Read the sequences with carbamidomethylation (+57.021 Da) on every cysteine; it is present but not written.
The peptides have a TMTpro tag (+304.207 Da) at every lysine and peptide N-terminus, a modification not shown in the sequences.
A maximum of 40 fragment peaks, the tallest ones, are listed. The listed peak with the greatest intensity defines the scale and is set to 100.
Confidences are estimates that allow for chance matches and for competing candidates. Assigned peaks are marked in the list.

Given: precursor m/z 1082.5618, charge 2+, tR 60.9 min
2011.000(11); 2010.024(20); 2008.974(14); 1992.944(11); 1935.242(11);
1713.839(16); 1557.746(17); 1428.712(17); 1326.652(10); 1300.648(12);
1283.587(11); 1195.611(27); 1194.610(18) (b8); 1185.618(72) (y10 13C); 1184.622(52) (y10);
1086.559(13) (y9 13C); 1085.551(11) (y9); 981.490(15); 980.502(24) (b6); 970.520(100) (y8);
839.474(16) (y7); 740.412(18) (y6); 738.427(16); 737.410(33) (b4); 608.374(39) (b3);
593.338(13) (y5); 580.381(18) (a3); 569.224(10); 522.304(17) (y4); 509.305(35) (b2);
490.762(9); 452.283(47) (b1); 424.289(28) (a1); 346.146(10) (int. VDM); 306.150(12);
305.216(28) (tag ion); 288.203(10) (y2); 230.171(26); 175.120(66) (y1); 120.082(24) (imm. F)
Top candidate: FGVEQDVDMVFASFIR (prob. 0.99)
Modifications: only the fixed ones
Precursor mass error: +4.4 ppm
Backbone bonds with an ion: 13 of 15
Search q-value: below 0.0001
Protein: Pyruvate kinase PKM (Pkm, P52480)
Location: 231-246
Observed mass: 2163.109 Da
Stretches of unproven order: Q5-D6, S13-F14

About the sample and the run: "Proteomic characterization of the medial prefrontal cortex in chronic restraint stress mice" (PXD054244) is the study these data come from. This sample is of Mus musculus origin. Digestion was done with trypsin. Mass spectrometer used: Orbitrap Fusion Lumos.